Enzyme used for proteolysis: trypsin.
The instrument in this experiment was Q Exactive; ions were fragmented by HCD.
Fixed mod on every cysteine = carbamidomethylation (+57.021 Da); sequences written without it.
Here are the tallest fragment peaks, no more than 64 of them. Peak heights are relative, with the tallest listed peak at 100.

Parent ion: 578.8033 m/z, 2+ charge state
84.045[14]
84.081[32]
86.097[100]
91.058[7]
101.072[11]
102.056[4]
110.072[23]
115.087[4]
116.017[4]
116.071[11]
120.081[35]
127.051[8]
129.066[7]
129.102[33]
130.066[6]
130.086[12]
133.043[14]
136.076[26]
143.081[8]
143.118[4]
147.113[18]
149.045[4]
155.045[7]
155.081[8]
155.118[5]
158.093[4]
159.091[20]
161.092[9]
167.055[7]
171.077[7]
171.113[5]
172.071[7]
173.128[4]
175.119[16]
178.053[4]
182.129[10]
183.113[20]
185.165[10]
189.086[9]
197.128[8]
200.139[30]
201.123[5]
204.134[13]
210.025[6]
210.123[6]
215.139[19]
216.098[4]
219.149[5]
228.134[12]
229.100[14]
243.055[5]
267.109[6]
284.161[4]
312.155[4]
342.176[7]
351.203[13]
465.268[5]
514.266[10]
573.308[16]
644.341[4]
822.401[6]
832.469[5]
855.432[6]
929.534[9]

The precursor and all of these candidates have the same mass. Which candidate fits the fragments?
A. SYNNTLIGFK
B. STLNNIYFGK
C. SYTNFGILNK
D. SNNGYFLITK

Candidate B, STLNNIYFGK. Matching b and y ions: 2 for A, 6 for B, 1 for C and 1 for D.

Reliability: high, 99%
Explained peaks: imm(K-NH3) (84.081); imm(L/I) (86.097); imm(F) (120.081); y1-H2O (129.102); y1-NH3 (130.086); imm(Y) (136.076); y1 (147.113); a2 (161.092); b2-H2O (171.077); b2 (189.086); y2 (204.134); b3-H2O (284.161); int(LNN) (342.176); y3 (351.203); y4 (514.266); y7 (855.432)